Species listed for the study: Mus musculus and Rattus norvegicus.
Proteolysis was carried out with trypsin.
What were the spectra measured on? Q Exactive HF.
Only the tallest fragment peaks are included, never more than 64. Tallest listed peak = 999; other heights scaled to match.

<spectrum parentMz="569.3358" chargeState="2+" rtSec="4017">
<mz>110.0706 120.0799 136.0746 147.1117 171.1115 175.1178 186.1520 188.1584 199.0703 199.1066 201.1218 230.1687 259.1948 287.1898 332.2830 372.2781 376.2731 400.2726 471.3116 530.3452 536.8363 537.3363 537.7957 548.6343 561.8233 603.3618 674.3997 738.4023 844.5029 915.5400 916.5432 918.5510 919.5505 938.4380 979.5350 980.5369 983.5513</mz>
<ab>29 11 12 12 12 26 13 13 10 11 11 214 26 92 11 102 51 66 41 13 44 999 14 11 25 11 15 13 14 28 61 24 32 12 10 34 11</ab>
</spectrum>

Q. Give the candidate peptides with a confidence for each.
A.
1. [+229.1629]-GIASGM[+15.9949]K[+229.1629] | 0.95

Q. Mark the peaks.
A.
376.27,y1 +K[+229.1629]
738.40,y5
287.19,b1 +[+229.1629]-G
400.27,b2 +I
471.31,b3 +A
603.36,y4-CH4SO
674.40,y5-CH4SO
259.19,a1
372.28,a2
537.34,prec-CH4SO 2+
230.17,cleaved tag